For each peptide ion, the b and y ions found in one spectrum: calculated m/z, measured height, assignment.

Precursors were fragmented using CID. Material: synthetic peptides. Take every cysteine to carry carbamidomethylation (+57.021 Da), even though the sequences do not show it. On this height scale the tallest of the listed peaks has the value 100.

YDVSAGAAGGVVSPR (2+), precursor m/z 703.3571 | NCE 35
```text
(272.172, 20) = y2
(279.098, 5) = b2
(359.204, 50) = y3
(378.166, 5) = b3
(458.272, 30) = y4
(465.198, 5) = b4
(471.262, 6) = y11²⁺
(514.778, 5) = y12²⁺
(536.235, 15) = b5
(557.341, 11) = y5
(564.312, 10) = y13²⁺
(593.257, 7) = b6
(614.362, 32) = y6
(621.826, 3) = y14²⁺
(664.294, 27) = b7
(671.383, 100) = y7
(735.331, 29) = b8
(742.421, 54) = y8
(792.352, 16) = b9
(813.458, 17) = y9
(849.374, 6) = b10
(870.479, 62) = y10
(941.516, 19) = y11
(948.442, 20) = b11
(1028.548, 21) = y12
(1047.510, 53) = b12
(1127.617, 2) = y13
(1134.543, 21) = b13
(1231.595, 7) = b14
```

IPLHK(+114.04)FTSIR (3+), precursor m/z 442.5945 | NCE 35
```text
(211.144, 2) = b2
(352.216, 3) = b5²⁺
(375.235, 5) = y3
(425.750, 6) = b6²⁺
(433.248, 7) = y6²⁺
(461.287, 2) = b4
(476.283, 14) = y4
(501.778, 6) = y7²⁺
(519.790, 1) = b8²⁺
(558.320, 18) = y8²⁺
(606.846, 100) = y9²⁺
(623.351, 4) = y5
(865.489, 1) = y6
```

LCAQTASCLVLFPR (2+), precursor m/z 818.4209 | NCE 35
```text
(272.172, 31) = y2
(274.122, 5) = b2
(345.159, 4) = b3
(419.240, 100) = y3
(473.218, 6) = b4
(532.324, 62) = y4
(574.265, 4) = b5
(631.393, 23) = y5
(645.302, 11) = b6
(646.345, 3) = y11²⁺
(681.864, 3) = y12²⁺
(732.334, 2) = b7
(744.477, 6) = y6
(761.879, 2) = y13²⁺
(892.365, 3) = b8
(904.507, 14) = y7
(991.539, 50) = y8
(1005.449, 9) = b9
(1062.576, 30) = y9
(1104.518, 35) = b10
(1163.624, 23) = y10
(1217.602, 72) = b11
(1291.683, 10) = y11
(1362.720, 17) = y12
(1364.670, 40) = b12
```

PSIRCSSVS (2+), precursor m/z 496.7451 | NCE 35
```text
(185.092, 4) = b2
(205.118, 5) = y2
(292.150, 3) = y3
(307.658, 2) = b5²⁺
(351.174, 8) = b6²⁺
(379.182, 1) = y4
(394.690, 46) = b7²⁺
(404.703, 2) = y7²⁺
(444.224, 100) = b8²⁺
(448.219, 5) = y8²⁺
(454.277, 7) = b4
(614.308, 9) = b5
(695.314, 6) = y6
(701.340, 9) = b6
(788.372, 33) = b7
(808.398, 8) = y7
(887.440, 14) = b8
(895.430, 6) = y8
```

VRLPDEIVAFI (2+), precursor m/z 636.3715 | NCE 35
```text
(256.177, 2) = b2
(279.170, 11) = y2
(350.207, 5) = y3
(369.261, 1) = b3
(412.237, 2) = b7²⁺
(449.276, 3) = y4
(461.771, 6) = b8²⁺
(497.290, 21) = b9²⁺
(562.360, 4) = y5
(570.824, 100) = b10²⁺
(581.341, 2) = b5
(586.837, 7) = y10²⁺
(710.383, 1) = b6
(823.467, 8) = b7
(903.482, 2) = y8
(922.536, 19) = b8
(993.573, 35) = b9
(1016.566, 2) = y9
(1140.641, 4) = b10
```

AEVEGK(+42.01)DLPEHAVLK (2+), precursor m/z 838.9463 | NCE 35
```text
(260.197, 4) = y2
(300.155, 3) = b3
(359.265, 7) = y3
(386.180, 3) = b7²⁺
(397.232, 2) = y7²⁺
(429.198, 4) = b4
(430.302, 6) = y4
(453.774, 7) = y8²⁺
(486.219, 4) = b5
(511.287, 1) = y9²⁺
(567.361, 20) = y5
(596.340, 3) = y10²⁺
(624.851, 27) = y11²⁺
(656.325, 15) = b6
(659.817, 3) = b12²⁺
(689.372, 19) = y12²⁺
(696.404, 3) = y6
(709.352, 4) = b13²⁺
(738.906, 57) = y13²⁺
(765.894, 6) = b14²⁺
(771.352, 23) = b7
(793.457, 100) = y7
(803.428, 4) = y14²⁺
(884.436, 13) = b8
(906.541, 44) = y8
(1021.568, 50) = y9
(1110.531, 5) = b10
(1191.673, 13) = y10
(1247.590, 8) = b11
(1248.695, 23) = y11
(1318.627, 9) = b12
(1377.737, 9) = y12
(1417.696, 18) = b13
(1476.806, 1) = y13
(1530.780, 16) = b14
```

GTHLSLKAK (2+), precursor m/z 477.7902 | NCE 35
```text
(147.113, 4) = y1
(159.076, 1) = b2
(218.150, 8) = y2
(296.135, 25) = b3
(346.245, 4) = y3
(369.219, 1) = b7²⁺
(398.756, 100) = y7²⁺
(404.737, 3) = b8²⁺
(409.219, 19) = b4
(449.279, 15) = y8²⁺
(459.329, 35) = y4
(496.251, 5) = b5
(546.361, 46) = y5
(609.336, 7) = b6
(659.445, 39) = y6
(737.430, 6) = b7
(796.504, 4) = y7
(808.468, 13) = b8
```

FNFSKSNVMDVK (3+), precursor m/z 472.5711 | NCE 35
```text
(147.113, 5) = y1
(246.181, 61) = y2
(246.628, 12) = y4²⁺
(262.119, 2) = b2
(296.162, 11) = y5²⁺
(312.661, 3) = b5²⁺
(353.184, 6) = y6²⁺
(356.177, 8) = b6²⁺
(361.208, 10) = y3
(396.700, 9) = y7²⁺
(409.187, 3) = b3
(413.198, 12) = b7²⁺
(460.747, 37) = y8²⁺
(462.732, 51) = b8²⁺
(492.249, 100) = y4
(496.219, 3) = b4
(504.263, 4) = y9²⁺
(528.253, 9) = b9²⁺
(577.797, 13) = y10²⁺
(585.766, 52) = b10²⁺
(591.317, 33) = y5
(624.314, 6) = b5
(634.819, 16) = y11²⁺
(635.300, 10) = b11²⁺
(705.360, 8) = y6
(711.346, 6) = b6
(792.392, 5) = y7
(825.389, 5) = b7
(924.457, 4) = b8
```

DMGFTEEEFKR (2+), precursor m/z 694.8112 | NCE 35
```text
(247.075, 9) = b2
(303.214, 4) = y2
(304.096, 17) = b3
(419.209, 3) = y6²⁺
(450.282, 11) = y3
(451.165, 7) = b4
(552.212, 8) = b5
(571.777, 68) = y9²⁺
(579.325, 14) = y4
(607.755, 3) = b10²⁺
(637.298, 100) = y10²⁺
(681.255, 4) = b6
(708.367, 21) = y5
(810.297, 2) = b7
(837.410, 28) = y6
(938.458, 62) = y7
(939.340, 33) = b8
(1085.526, 8) = y8
(1086.408, 6) = b9
(1142.548, 19) = y9
(1214.503, 2) = b10
```

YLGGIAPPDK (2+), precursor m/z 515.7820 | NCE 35
```text
(277.155, 29) = b2
(334.176, 4) = b3
(359.193, 2) = y3
(391.198, 7) = b4
(434.250, 1) = y9²⁺
(456.245, 50) = y4
(504.282, 42) = b5
(527.282, 42) = y5
(575.319, 35) = b6
(640.366, 7) = y6
(672.372, 1) = b7
(697.388, 7) = y7
(754.409, 100) = y8
(769.424, 1) = b8
(867.493, 2) = y9
(884.451, 2) = b9
```

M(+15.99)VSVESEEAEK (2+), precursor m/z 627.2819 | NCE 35
```text
(247.111, 21) = b2
(276.155, 2) = y2
(334.143, 9) = b3
(347.193, 5) = y3
(433.212, 2) = b4
(476.235, 7) = y4
(562.254, 9) = b5
(605.278, 8) = y5
(692.310, 26) = y6
(778.329, 1) = b7
(821.352, 48) = y7
(907.371, 3) = b8
(920.421, 30) = y8
(978.408, 2) = b9
(1007.453, 100) = y9
(1106.521, 3) = y10
(1107.451, 6) = b10
```

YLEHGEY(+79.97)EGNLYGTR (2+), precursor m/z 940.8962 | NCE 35
```text
(277.155, 1) = b2
(333.188, 7) = y3
(390.704, 1) = y7²⁺
(496.251, 14) = y4
(543.256, 15) = b4
(600.278, 6) = b5
(609.336, 13) = y5
(669.772, 3) = y11²⁺
(693.274, 3) = b11²⁺
(723.378, 6) = y6
(729.320, 33) = b6
(738.301, 100) = y12²⁺
(780.400, 30) = y7
(802.823, 7) = y13²⁺
(803.317, 2) = b13²⁺
(853.840, 4) = b14²⁺
(859.365, 11) = y14²⁺
(909.442, 23) = y8
(972.350, 11) = b7
(1101.392, 15) = b8
(1152.472, 26) = y9
(1158.414, 4) = b9
(1272.457, 9) = b10
(1281.515, 8) = y10
(1338.536, 76) = y11
(1385.541, 11) = b11
(1475.595, 6) = y12
(1548.604, 14) = b12
(1605.626, 4) = b13
(1706.673, 3) = b14
```

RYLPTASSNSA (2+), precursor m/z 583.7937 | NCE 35
```text
(177.087, 2) = y2
(291.130, 2) = y3
(320.172, 4) = b2
(378.162, 6) = y4
(395.216, 2) = b7²⁺
(433.256, 55) = b3
(465.194, 16) = y5
(495.754, 3) = b9²⁺
(530.309, 11) = b4
(536.231, 6) = y6
(539.270, 100) = b10²⁺
(631.356, 9) = b5
(702.393, 23) = b6
(734.332, 41) = y8
(789.425, 16) = b7
(847.416, 2) = y9
(876.457, 6) = b8
(990.500, 10) = b9
```